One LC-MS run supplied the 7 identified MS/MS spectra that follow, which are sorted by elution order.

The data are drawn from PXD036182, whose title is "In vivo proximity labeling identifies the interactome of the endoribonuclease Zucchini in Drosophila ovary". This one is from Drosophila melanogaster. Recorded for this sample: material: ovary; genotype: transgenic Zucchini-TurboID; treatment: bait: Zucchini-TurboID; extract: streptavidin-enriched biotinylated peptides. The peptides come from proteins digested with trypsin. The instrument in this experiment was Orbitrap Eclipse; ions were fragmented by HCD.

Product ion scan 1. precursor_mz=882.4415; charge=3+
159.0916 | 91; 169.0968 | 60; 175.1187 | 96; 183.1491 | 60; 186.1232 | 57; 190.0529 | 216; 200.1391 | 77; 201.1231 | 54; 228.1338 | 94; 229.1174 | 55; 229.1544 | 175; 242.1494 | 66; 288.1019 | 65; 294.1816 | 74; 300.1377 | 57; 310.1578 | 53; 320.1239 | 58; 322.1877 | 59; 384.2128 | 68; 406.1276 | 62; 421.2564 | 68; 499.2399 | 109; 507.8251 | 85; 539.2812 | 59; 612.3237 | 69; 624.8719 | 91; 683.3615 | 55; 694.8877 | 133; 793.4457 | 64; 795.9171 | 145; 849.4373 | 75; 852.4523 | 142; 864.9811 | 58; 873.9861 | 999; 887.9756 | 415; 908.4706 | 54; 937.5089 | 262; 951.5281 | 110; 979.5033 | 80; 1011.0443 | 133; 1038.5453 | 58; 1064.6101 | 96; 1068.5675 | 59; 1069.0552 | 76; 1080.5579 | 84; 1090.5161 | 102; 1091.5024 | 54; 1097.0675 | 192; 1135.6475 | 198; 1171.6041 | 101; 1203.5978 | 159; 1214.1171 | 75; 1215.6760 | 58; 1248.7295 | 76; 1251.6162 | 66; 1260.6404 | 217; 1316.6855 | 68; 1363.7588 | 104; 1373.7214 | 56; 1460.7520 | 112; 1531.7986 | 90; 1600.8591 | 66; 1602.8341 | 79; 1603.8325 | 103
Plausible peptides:
- MSSFGDFVALSDVC(+57.02)DVVTARIISR | fairly high, 90%
Modified residues: carbamidomethylation on C14; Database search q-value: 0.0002
Ions assigned:
| m/z | ion |
|---|---|
| 175.1187 | y1+ |
| 507.8251 | y9++ |
| 694.8877 | y12++ |
| 795.9171 | y14++ |
| 852.4523 | y15++ |
| 887.9756 | y16++ |
| 937.5089 | y17++ |
| 1011.0443 | y18++ |
| 1068.5675 | y19++ |
| 1097.0675 | y20++ |
| 1214.1171 | y22++ |
| 288.1019 | b3-H2O+ |
| 320.1239 | int(FGD) |

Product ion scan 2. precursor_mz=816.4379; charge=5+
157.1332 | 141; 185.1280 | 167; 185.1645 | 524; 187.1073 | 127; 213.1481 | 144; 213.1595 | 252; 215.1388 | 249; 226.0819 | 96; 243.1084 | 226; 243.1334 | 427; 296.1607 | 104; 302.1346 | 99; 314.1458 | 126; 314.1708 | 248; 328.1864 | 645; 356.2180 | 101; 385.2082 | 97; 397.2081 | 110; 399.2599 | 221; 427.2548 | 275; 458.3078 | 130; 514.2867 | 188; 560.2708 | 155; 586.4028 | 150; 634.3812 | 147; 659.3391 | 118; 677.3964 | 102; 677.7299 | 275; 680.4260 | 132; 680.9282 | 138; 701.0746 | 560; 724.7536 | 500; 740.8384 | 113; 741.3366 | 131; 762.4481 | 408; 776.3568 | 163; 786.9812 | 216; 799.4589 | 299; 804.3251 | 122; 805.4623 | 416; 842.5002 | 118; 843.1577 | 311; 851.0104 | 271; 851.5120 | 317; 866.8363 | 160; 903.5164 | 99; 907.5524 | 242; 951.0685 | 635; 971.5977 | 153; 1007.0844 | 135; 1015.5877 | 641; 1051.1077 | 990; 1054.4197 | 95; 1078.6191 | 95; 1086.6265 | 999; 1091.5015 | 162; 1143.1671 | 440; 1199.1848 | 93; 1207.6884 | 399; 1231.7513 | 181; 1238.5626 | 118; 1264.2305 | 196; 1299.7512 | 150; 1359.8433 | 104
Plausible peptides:
- LVDVSYGGENGFNQAIELAAESLQNVKFIQEKKLIGR | high, 99%
Modified residues: none; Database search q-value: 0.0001
Ions assigned:
| m/z | ion |
|---|---|
| 458.3078 | y4+ |
| 586.4028 | y5+ |
| 971.5977 | y8+ |
| 1231.7513 | y10+ |
| 1359.8433 | y11+ |
| 680.4260 | y11++ |
| 786.9812 | y13++ |
| 851.0104 | y14++ |
| 907.5524 | y15++ |
| 951.0685 | y16++ |
| 634.3812 | y16+++ |
| 1015.5877 | y17++ |
| 677.3964 | y17+++ |
| 1051.1077 | y18++ |
| 701.0746 | y18+++ |
| 1086.6265 | y19++ |
| 724.7536 | y19+++ |
| 1143.1671 | y20++ |
| 762.4481 | y20+++ |
| 1207.6884 | y21++ |
| 805.4623 | y21+++ |
| 1264.2305 | y22++ |
| 843.1577 | y22+++ |
| 1299.7512 | y23++ |
| 866.8363 | y23+++ |
| 213.1595 | b2+ |
| 328.1864 | b3+ |
| 427.2548 | b4+ |
| 514.2867 | b5+ |
| 1091.5015 | b11+ |
| 1238.5626 | b12+ |
| 842.5002 | y14-NH3++ |
| 1007.0844 | y17-NH3++ |
| 1199.1848 | y21-NH3++ |
| 659.3391 | b6-H2O+ |
| 185.1645 | a2+ |
| 399.2599 | a4+ |
| 157.1332 | int(AI-CO) |
| 185.1280 | int(AI) |
| 187.1073 | int(VS) |
| 215.1388 | int(IE-CO) |
| 243.1084 | int(NQ) |
| 243.1334 | int(IE) |
| 302.1346 | int(DVS) |
| 314.1458 | int(NQA) |
| 314.1708 | int(VDV) |
| 356.2180 | int(IEL) |
| 385.2082 | int(ELAA) |
| 680.9282 | y11++ isotope |
| 851.5120 | y14++ isotope |

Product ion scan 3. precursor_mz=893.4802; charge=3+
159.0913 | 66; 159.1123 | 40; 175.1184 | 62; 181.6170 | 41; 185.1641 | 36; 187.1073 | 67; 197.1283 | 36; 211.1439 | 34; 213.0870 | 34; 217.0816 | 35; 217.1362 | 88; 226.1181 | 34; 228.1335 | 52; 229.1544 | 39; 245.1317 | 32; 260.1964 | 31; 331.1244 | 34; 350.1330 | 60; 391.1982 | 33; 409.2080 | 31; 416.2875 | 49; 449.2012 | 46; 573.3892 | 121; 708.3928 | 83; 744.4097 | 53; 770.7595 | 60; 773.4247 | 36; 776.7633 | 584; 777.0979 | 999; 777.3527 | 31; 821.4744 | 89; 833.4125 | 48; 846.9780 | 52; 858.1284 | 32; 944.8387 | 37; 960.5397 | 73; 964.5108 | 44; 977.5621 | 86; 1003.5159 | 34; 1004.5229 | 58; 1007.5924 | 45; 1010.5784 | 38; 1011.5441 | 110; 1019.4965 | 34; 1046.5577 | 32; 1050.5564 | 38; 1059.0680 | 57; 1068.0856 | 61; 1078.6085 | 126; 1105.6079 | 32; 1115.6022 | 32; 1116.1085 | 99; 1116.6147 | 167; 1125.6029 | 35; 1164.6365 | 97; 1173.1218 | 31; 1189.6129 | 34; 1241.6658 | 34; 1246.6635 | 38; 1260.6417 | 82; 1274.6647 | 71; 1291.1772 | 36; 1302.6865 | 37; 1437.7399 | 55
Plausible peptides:
- VSFDLSLARGLDYYTGVIYEGVLK | fairly high, 90%
Modified residues: none; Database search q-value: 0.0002
Ions assigned:
| m/z | ion |
|---|---|
| 260.1964 | y2+ |
| 416.2875 | y4+ |
| 708.3928 | y6+ |
| 821.4744 | y7+ |
| 977.5621 | y9+ |
| 1078.6085 | y10+ |
| 1241.6658 | y11+ |
| 1059.0680 | y19++ |
| 1115.6022 | y20++ |
| 1173.1218 | y21++ |
| 1246.6635 | y22++ |
| 187.1073 | b2+ |
| 449.2012 | b4+ |
| 1046.5577 | b10+ |
| 1274.6647 | b12+ |
| 1437.7399 | b13+ |
| 960.5397 | y9-NH3+ |
| 1050.5564 | y19-NH3++ |
| 159.1123 | a2+ |
| 350.1330 | int(SFD) |

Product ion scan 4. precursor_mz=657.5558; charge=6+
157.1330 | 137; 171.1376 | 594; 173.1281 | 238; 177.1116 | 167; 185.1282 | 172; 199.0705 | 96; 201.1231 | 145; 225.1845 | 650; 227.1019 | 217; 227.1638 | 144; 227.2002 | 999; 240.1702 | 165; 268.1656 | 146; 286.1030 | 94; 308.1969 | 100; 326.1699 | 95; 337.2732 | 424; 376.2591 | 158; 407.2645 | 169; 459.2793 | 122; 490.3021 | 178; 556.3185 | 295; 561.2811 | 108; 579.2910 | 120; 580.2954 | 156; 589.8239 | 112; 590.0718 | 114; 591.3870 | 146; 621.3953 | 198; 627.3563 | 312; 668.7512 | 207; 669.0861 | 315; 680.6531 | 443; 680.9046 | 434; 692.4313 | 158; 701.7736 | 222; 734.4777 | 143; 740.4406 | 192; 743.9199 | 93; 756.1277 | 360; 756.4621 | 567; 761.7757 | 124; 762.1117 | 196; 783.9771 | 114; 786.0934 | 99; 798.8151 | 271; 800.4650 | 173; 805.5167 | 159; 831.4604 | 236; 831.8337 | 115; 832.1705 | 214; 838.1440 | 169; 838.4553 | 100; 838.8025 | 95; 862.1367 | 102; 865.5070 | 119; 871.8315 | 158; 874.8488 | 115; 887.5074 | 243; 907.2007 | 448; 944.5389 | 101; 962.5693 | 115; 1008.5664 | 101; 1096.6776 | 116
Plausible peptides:
- LAPPLVTLLSSEPEVQYVALRNINLIVQKRPDILK | fairly high, 90%
Modified residues: none; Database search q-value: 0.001
Ions assigned:
| m/z | ion |
|---|---|
| 1096.6776 | y9+ |
| 668.7512 | y17+++ |
| 701.7736 | y18+++ |
| 756.1277 | y19+++ |
| 798.8151 | y20+++ |
| 831.8337 | y21+++ |
| 874.8488 | y22+++ |
| 907.2007 | y23+++ |
| 185.1282 | b2+ |
| 591.3870 | b6+ |
| 692.4313 | b7+ |
| 805.5167 | b8+ |
| 490.3021 | y8-H2O++ |
| 157.1330 | a2+ |
| 308.1969 | int(PPL) |
| 326.1699 | int(PEV) |
| 407.2645 | int(PPLV) |
| 621.3953 | int(PPLVTL) |
| 669.0861 | y17+++ isotope |
| 756.4621 | y19+++ isotope |
| 832.1705 | y21+++ isotope |

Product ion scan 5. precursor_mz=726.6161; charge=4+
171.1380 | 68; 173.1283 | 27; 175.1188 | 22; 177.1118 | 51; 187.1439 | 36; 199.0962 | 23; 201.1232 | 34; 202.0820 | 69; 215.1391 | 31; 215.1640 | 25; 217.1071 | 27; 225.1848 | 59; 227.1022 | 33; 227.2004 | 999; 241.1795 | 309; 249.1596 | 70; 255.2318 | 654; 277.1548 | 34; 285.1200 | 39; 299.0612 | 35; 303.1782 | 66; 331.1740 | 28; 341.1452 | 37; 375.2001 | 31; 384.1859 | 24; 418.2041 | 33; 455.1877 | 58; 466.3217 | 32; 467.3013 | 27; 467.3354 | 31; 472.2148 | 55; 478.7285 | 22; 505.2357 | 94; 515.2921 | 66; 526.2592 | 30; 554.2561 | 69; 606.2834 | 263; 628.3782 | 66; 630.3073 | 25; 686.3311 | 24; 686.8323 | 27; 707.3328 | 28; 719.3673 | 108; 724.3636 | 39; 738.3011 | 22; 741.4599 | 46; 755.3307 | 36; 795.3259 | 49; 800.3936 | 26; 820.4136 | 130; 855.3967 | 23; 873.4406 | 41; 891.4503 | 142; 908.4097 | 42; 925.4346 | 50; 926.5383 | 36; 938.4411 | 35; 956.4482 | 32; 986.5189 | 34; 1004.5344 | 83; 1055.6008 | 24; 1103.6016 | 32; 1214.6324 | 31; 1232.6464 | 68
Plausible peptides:
- SNPENNVGLMTLSNTVEVLATLTSDAGR | high, 99%
Modified residues: none; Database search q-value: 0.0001
Ions assigned:
| m/z | ion |
|---|---|
| 175.1188 | y1+ |
| 303.1782 | y3+ |
| 418.2041 | y4+ |
| 505.2357 | y5+ |
| 606.2834 | y6+ |
| 719.3673 | y7+ |
| 820.4136 | y8+ |
| 891.4503 | y9+ |
| 1004.5344 | y10+ |
| 1103.6016 | y11+ |
| 1232.6464 | y12+ |
| 202.0820 | b2+ |
| 755.3307 | b7+ |
| 925.4346 | b9+ |
| 873.4406 | y9-H2O+ |
| 986.5189 | y10-H2O+ |
| 1214.6324 | y12-H2O+ |
| 738.3011 | b7-NH3+ |
| 795.3259 | b8-NH3+ |
| 908.4097 | b9-NH3+ |
| 341.1452 | int(NPE) |
| 455.1877 | int(NPEN) |
| 554.2561 | int(PENNV) |

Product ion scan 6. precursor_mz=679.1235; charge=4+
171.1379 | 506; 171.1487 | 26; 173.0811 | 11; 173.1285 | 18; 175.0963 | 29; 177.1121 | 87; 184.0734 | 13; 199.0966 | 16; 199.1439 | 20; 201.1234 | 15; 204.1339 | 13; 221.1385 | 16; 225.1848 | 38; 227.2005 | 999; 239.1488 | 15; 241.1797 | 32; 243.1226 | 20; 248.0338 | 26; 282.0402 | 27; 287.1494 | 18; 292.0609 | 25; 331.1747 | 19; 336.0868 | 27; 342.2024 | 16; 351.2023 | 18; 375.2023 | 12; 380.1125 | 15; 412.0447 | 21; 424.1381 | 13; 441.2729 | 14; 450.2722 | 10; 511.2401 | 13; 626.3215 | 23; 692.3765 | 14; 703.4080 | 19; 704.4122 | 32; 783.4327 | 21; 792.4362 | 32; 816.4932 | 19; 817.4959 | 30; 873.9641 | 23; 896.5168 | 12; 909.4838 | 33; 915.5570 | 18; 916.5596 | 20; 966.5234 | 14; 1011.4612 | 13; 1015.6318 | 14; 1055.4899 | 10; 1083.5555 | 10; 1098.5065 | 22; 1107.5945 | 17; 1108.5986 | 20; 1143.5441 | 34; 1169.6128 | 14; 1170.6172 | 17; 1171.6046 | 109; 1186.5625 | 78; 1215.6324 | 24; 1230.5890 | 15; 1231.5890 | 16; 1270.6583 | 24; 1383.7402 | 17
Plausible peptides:
- VVVTGAAGQIAYSLLYMIARGEVFGK | fairly high, 90%
Modified residues: none; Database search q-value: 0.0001
Ions assigned:
| m/z | ion |
|---|---|
| 204.1339 | y2+ |
| 351.2023 | y3+ |
| 450.2722 | y4+ |
| 792.4362 | y7+ |
| 1107.5945 | y10+ |
| 1270.6583 | y11+ |
| 1383.7402 | y12+ |
| 692.3765 | y12++ |
| 873.9641 | y15++ |
| 909.4838 | y16++ |
| 199.1439 | b2+ |
| 783.4327 | b9+ |
| 896.5168 | b10+ |
| 171.1487 | a2+ |
| 1108.5986 | y10+ isotope |

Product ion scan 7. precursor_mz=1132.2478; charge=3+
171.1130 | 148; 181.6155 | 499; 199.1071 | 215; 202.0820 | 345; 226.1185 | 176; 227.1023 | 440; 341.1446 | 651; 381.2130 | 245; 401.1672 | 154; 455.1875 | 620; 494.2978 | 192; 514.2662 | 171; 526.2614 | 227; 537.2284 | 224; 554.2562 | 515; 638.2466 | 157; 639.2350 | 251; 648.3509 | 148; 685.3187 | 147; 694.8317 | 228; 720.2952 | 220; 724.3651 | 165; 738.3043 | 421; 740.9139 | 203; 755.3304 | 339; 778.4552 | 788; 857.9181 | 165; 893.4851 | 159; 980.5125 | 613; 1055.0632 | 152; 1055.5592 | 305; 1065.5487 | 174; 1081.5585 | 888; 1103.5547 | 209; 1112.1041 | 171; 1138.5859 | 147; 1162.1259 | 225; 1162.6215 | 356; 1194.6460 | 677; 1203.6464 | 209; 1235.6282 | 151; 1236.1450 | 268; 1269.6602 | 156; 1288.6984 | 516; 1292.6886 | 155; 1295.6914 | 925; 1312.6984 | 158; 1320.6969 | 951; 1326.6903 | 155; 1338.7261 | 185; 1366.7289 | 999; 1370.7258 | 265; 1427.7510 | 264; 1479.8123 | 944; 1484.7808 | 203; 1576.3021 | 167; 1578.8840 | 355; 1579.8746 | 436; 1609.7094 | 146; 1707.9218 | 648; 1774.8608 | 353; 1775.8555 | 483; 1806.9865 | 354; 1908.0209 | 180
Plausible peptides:
- SNPENNVGLM(+15.99)TLSNTVEVLATLTSDAGRIFSK | high, 99%
Modified residues: oxidation on M10; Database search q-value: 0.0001
Ions assigned:
| m/z | ion |
|---|---|
| 381.2130 | y3+ |
| 494.2978 | y4+ |
| 778.4552 | y7+ |
| 893.4851 | y8+ |
| 980.5125 | y9+ |
| 1081.5585 | y10+ |
| 1194.6460 | y11+ |
| 1295.6914 | y12+ |
| 648.3509 | y12++ |
| 1366.7289 | y13+ |
| 1479.8123 | y14+ |
| 1578.8840 | y15+ |
| 1707.9218 | y16+ |
| 1806.9865 | y17+ |
| 1055.0632 | y20++ |
| 1162.1259 | y22++ |
| 1320.6969 | y25++ |
| 202.0820 | b2+ |
| 755.3304 | b7+ |
| 1288.6984 | y25-CH4SO++ |
| 638.2466 | b6-H2O+ |
| 639.2350 | b6-NH3+ |
| 738.3043 | b7-NH3+ |
| 171.1130 | int(GL) |
| 199.1071 | int(PE-CO) |
| 227.1023 | int(PE) |
| 341.1446 | int(NPE) |
| 455.1875 | int(NPEN) |
| 554.2562 | int(PENNV) |
| 1055.5592 | y20++ isotope |
| 1162.6215 | y22++ isotope |
| 1579.8746 | y15+ isotope |